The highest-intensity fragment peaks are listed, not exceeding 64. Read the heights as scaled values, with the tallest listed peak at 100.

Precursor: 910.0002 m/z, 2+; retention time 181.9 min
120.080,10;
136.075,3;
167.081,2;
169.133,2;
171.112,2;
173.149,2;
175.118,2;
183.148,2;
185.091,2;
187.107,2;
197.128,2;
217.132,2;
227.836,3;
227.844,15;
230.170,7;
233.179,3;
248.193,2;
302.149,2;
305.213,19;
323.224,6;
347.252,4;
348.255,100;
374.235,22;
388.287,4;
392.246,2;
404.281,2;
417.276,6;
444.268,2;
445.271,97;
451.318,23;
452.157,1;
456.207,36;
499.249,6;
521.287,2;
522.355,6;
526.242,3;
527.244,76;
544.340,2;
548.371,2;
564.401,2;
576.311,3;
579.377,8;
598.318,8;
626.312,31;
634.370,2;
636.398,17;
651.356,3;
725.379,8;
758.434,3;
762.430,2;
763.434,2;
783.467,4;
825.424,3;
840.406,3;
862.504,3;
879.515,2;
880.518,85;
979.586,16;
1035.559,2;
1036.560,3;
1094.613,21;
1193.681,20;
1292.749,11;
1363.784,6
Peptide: [TMTpro]-C[Trioxidation]AVVDVPFGGAK[TMTpro]
Reliability: 0.90
Chemical formula: C68[13C]14H133N15[15N]4O24S; Precursor mass error: +0.9 ppm; Share of listed intensity explained: 56%; Bonds covered: 11 of 11; Order not shown by the fragments: none
Annotated peaks:
120.080,10 = imm F;
136.075,3 = ?;
167.081,2 = ?;
169.133,2 = VP-CO internal;
171.112,2 = AV internal;
173.149,2 = ?;
175.118,2 = ?;
183.148,2 = ?;
185.091,2 = ?;
187.107,2 = ?;
197.128,2 = VP internal;
217.132,2 = ?;
227.836,3 = ?;
227.844,15 = ?;
230.170,7 = ?;
233.179,3 = ?;
248.193,2 = ?;
302.149,2 = PFG internal;
305.213,19 = intact tag;
323.224,6 = ?;
347.252,4 = ?;
348.255,100 = ?;
374.235,22 = ?;
388.287,4 = ?;
392.246,2 = ?;
404.281,2 = ?;
417.276,6 = ?;
444.268,2 = ?;
445.271,97 = ?;
451.318,23 = y1;
452.157,1 = ?;
456.207,36 = b1;
499.249,6 = a2;
521.287,2 = ?;
522.355,6 = y2;
526.242,3 = ?;
527.244,76 = b2;
544.340,2 = ?;
548.371,2 = ?;
564.401,2 = ?;
576.311,3 = ?;
579.377,8 = y3;
598.318,8 = a3;
626.312,31 = b3;
634.370,2 = ?;
636.398,17 = y4;
651.356,3 = ?;
725.379,8 = b4;
758.434,3 = ?;
762.430,2 = ?;
763.434,2 = ?;
783.467,4 = y5;
825.424,3 = ?;
840.406,3 = b5;
862.504,3 = ?;
879.515,2 = ?;
880.518,85 = y6;
979.586,16 = y7;
1035.559,2 = ?;
1036.560,3 = ?;
1094.613,21 = y8;
1193.681,20 = y9;
1292.749,11 = y10;
1363.784,6 = y11

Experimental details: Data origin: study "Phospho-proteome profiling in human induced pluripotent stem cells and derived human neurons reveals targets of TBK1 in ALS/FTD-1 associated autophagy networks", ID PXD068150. The biological source of the sample is Homo sapiens. Sample details: method: TMTpro 18-plex, Orbitrap HCD MS2. The proteins had been digested by trypsin. These are HCD spectra.